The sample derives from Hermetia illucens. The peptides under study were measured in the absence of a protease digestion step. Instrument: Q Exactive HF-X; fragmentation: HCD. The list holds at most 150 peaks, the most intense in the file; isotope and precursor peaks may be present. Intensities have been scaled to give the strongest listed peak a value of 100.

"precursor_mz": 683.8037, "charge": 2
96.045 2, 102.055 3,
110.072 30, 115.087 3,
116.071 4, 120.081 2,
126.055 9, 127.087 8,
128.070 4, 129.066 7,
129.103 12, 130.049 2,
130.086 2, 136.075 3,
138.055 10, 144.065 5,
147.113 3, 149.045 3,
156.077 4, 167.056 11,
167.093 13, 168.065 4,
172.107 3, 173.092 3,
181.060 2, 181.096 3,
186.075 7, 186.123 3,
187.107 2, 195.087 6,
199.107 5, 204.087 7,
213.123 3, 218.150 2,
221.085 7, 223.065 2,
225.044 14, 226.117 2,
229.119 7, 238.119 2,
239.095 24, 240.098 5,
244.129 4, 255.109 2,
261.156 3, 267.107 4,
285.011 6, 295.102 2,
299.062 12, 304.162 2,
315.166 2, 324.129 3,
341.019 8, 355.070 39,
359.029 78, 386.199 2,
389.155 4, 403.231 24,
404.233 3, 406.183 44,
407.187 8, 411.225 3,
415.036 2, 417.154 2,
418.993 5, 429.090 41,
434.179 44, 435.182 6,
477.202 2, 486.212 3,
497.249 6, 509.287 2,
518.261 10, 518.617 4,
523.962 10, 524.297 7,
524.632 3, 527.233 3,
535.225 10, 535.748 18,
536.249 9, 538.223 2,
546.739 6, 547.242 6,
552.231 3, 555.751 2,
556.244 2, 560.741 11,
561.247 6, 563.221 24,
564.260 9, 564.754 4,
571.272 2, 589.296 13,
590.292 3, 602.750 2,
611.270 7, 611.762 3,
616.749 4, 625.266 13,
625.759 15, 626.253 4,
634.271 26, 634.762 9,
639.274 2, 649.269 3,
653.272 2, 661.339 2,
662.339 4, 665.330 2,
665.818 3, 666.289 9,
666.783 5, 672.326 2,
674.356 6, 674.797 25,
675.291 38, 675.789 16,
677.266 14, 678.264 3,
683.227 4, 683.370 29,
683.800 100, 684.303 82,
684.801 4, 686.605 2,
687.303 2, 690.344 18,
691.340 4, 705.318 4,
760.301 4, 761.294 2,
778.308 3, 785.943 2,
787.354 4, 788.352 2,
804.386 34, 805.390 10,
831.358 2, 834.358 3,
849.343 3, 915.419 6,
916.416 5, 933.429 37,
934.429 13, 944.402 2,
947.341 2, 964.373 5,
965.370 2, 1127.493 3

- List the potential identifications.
  1. [-17.0265]-QQGHENTADREV: very high

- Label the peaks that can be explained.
  102.055 immonium E
110.072 immonium H
167.093 internal GH-CO
173.092 internal TA
195.087 internal GH
229.119 y2-H2O
267.107 internal HE
324.129 internal GHE
386.199 y3-NH3
403.231 y3
404.233 y3 isotope
406.183 a4
407.187 a4 isotope
417.154 b4-NH3
434.179 b4
435.182 b4 isotope
518.261 y4
527.233 y9-NH3 2+
535.225 a5
535.748 y9 2+
536.249 y9 2+ isotope
552.231 b10-NH3 2+
555.751 y10-NH3 2+
560.741 b10 2+
561.247 b10 2+ isotope
563.221 b5
564.260 y10 2+
589.296 y5
616.749 b11-NH3 2+
625.266 b11 2+
649.269 a6
672.326 y6-H2O
674.797 precursor-H2O 2+
675.291 precursor-NH3 2+
675.789 precursor-NH3 2+ isotope
677.266 b6
678.264 b6 isotope
683.800 precursor 2+
684.303 precursor 2+ isotope
684.801 precursor 2+ 2nd isotope
690.344 y6
760.301 b7-H2O
761.294 b7-NH3
778.308 b7
787.354 y7-NH3
788.352 y7-NH3 isotope
804.386 y7
805.390 y7 isotope
849.343 b8
915.419 y8-H2O
916.416 y8-H2O isotope
933.429 y8
934.429 y8 isotope
947.341 b9-NH3
964.373 b9
965.370 b9 isotope

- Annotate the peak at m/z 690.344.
  m/z 690.344, ion y6, the last 6 residues (TADREV), charge 1+.